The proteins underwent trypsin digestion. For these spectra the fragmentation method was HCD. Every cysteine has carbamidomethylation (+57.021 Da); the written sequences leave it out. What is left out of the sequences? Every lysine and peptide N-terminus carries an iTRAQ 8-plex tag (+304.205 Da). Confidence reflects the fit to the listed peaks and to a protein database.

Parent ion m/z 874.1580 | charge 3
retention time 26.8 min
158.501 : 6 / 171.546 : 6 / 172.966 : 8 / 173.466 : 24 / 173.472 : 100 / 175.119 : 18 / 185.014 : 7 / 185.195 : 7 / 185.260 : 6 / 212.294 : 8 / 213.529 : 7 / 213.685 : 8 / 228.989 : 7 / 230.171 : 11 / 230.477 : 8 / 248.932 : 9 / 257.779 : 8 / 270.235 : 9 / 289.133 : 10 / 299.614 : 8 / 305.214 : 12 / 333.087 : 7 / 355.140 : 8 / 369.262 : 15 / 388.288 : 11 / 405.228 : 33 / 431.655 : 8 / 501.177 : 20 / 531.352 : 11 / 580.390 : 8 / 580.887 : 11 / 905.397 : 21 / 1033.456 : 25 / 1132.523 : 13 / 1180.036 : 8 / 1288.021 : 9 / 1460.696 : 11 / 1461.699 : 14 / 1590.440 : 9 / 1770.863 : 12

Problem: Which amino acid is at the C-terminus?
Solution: Arginine [R].

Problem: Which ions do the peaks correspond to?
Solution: 175.119 [y1]; 405.228 [y3]; 905.397 [y8]; 1033.456 [y10]; 1132.523 [y11]; 1460.696 [y15]; 1770.863 [y18]; 369.262 [b1^2]; 531.352 [b4^2]; 580.887 [b5^2]; 333.087 [int CGD]; 501.177 [int PACGD]; 305.214 [tag ion]; 1461.699 [y15 iso1]

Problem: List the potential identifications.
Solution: KLPNVGTGLVGAPACGDVMR
Confidence: firm

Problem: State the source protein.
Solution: Iron sulfur cluster assembly protein 1, mitochondrial (ISU1, Q03020), residues 55 to 74.